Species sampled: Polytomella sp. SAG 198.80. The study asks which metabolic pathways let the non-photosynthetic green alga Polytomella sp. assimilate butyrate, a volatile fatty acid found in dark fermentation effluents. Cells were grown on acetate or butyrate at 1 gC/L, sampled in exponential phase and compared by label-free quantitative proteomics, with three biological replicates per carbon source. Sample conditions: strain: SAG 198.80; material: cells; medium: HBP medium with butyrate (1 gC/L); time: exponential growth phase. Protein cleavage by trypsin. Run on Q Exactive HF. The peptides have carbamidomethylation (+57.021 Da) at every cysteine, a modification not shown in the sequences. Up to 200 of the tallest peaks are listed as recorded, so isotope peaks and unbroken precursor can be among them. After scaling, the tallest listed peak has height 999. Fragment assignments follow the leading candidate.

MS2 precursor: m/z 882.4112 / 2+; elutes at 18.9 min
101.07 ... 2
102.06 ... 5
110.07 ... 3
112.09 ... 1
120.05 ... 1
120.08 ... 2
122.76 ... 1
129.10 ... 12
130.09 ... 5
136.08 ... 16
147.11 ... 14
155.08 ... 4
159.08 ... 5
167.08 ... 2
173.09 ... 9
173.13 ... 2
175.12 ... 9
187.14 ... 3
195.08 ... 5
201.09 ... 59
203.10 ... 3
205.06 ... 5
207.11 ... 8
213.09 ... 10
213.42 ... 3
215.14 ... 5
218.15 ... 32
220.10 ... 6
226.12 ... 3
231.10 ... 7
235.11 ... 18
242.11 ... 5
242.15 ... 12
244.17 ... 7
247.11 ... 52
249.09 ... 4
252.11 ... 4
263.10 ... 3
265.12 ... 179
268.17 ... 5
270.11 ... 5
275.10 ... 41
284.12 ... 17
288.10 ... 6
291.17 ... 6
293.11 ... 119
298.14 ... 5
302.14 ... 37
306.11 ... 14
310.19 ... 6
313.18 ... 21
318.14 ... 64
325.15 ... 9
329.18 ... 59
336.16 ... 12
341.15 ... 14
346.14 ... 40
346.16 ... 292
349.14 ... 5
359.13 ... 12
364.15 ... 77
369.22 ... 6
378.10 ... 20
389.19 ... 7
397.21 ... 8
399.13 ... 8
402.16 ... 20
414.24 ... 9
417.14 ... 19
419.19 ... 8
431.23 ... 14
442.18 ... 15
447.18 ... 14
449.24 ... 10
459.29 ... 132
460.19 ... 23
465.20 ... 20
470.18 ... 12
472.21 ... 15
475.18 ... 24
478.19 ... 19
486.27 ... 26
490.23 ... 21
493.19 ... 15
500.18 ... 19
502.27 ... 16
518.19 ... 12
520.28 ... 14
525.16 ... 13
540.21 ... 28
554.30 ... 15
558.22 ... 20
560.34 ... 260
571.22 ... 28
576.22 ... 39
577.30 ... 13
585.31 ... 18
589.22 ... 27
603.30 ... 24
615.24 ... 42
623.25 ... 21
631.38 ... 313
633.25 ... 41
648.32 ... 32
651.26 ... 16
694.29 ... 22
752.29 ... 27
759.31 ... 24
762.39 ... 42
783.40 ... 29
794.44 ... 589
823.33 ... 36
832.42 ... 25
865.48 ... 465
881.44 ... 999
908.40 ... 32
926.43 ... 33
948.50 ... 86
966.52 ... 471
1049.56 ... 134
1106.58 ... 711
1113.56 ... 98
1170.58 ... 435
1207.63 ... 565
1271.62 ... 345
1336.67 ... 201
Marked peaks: y1 at 147.11, y2 at 218.15, y4 at 459.29, y5 at 560.34, y6 at 631.38, y7 at 794.44, y8 at 865.48, y9 at 966.52, y10 at 1113.56, y11 at 1170.58, y12 at 1271.62, b2 at 293.11, b3 at 364.15, b4 at 493.19, b6 at 651.26, y1-18 at 129.10, y1-17 at 130.09, y3-17 at 329.18, y10-64 at 1049.56, y11-64 at 1106.58, y12-64 at 1207.63, y13-64 at 1336.67, b2-18 at 275.10, b3-18 at 346.14, b4-18 at 475.18, b5-18 at 576.22, b6-18 at 633.25, a1 at 102.06, a2 at 265.12, a3 at 336.16, a4 at 465.20, TA-18 internal at 155.08, TG internal at 159.08, TA internal at 173.09, TL-28 internal at 187.14, AE internal at 201.09, ET-28 internal at 203.10, GM(ox) internal at 205.06, YA-28 internal at 207.11, ET-18 internal at 213.09, TL internal at 215.14, ET internal at 231.10, YA internal at 235.11, LQ internal at 242.15, M(ox)T internal at 249.09, AET-18 internal at 284.12, TGM(ox)-18 internal at 288.10, AET internal at 302.14, TGM(ox) internal at 306.11, YATL internal at 449.24, imm Q at 101.07, imm Y at 136.08
Best match: EYAETGM(ox)TAYATLQAK (0.99)
Chemical formula: C76H118N18O28S
Mass error: -0.3 ppm
Intensity explained: 70%
From protein: Isocitrate lyase (PPAR00522_LOCUS6381, A0A7S0YDB3)
Precursor neutral mass: 1762.808 Da